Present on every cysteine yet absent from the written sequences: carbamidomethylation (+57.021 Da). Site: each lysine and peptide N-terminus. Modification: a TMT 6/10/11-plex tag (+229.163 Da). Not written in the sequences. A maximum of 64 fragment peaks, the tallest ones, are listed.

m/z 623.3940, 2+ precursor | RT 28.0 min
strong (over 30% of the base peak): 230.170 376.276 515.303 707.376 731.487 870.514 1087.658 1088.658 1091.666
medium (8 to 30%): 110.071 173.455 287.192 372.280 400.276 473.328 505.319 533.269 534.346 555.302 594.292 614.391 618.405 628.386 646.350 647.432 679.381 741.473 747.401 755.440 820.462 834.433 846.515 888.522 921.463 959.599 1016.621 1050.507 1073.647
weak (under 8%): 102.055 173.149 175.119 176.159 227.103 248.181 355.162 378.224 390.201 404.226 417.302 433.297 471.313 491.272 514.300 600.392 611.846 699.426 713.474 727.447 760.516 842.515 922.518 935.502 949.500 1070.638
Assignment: GLDLLEK
Reliability: 45%
Alternatives: GIDILEK [45%]; GIDLIEK [5%]
Measured neutral mass: 1244.773 Da
Peaks accounted for for the first candidate: 102.055 (immonium E); 230.170 (cleaved tag); 287.192 (b1+); 372.280 (a2+); 376.276 (y1+); 400.276 (b2+); 505.319 (y2+); 515.303 (b3+); 600.392 (y3-H2O+); 614.391 (precursor-H2O++); 618.405 (y3+); 628.386 (b4+); 713.474 (y4-H2O+); 731.487 (y4+); 741.473 (b5+); 842.515 (a6+); 846.515 (y5+); 870.514 (b6+); 959.599 (y6+)
Likely co-fragmented peptide: CFGLIESSTLEQTR, 3+, precursor 623.99. Ions: 175.119 (y1+); 404.226 (y3+); 533.269 (y4+); 594.292 (b3+); 646.350 (y5+); 707.376 (b4+); 747.401 (y6+); 820.462 (b5+); 834.433 (y7+); 921.463 (y8+); 949.500 (b6+); 1050.507 (y9+)

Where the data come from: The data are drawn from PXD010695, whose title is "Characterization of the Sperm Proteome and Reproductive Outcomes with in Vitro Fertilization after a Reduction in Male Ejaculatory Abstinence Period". Origin (species): Homo sapiens. Sample conditions: material: sperm from semen; clinical group: normal. Enzymatic digestion was performed using trypsin. MS2 spectra: HCD, acquired on Orbitrap Fusion.